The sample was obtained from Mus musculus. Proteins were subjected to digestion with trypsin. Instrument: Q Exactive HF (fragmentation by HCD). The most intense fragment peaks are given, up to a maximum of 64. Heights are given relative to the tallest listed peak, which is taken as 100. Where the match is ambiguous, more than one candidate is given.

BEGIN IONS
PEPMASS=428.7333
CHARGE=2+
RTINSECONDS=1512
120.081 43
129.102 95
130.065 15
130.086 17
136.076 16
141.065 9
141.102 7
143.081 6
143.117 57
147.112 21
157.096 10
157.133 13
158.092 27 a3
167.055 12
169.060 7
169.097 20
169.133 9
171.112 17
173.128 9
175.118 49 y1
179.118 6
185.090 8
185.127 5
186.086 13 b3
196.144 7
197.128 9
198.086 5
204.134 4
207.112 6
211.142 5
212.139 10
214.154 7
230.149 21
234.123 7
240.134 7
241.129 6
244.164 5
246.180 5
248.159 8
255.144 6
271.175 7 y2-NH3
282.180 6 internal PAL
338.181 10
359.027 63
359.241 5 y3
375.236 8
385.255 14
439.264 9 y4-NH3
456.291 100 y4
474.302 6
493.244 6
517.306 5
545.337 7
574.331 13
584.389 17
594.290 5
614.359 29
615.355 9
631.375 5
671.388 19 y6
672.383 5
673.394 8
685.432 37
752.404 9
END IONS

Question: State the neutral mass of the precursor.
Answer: Subtract 1.00728 from the m/z and multiply the result by 2: 855.452 Da.

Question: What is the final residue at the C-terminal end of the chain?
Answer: R = arginine.

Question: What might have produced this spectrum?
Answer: AGGSQPALR
Conf.: 0.95
Competing matches: none close

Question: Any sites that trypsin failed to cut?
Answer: None were missed.

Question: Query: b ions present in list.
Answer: b3.